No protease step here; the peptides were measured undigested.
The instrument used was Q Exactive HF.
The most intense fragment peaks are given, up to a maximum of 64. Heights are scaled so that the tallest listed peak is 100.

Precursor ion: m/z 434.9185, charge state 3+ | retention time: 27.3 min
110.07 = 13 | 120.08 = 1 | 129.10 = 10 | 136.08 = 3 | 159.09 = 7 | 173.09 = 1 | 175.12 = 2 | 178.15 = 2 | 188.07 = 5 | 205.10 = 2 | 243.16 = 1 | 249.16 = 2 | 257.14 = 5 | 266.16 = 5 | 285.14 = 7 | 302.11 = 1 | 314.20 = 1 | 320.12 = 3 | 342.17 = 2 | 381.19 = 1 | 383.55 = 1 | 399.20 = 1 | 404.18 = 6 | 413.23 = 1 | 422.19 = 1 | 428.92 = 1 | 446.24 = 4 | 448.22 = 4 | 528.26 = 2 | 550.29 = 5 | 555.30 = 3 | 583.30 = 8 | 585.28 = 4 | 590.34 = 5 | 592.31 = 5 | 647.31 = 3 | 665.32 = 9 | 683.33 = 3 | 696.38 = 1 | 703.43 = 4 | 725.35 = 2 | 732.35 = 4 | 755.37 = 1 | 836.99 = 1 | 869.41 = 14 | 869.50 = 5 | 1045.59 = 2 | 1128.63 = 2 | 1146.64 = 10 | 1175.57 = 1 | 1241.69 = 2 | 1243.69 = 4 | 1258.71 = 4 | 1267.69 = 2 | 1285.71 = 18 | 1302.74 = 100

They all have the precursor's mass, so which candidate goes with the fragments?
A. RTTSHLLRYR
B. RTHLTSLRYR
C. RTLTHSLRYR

Which one? A, RTTSHLLRYR. How many b and y ions match? 7 for A, 5 for B and 5 for C.

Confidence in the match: 99%
Peak assignments: 110.07 [Imm-H], 136.08 [Imm-Y], 175.12 [y1], 428.92 [precursor-18(3+)], 446.24 [b4], 555.30 [a5], 583.30 [b5], 590.34 [y4-17], 696.38 [b6], 703.43 [y5-17], 1045.59 [y8], 1128.63 [b9], 1146.64 [y9], 1302.74 [precursor]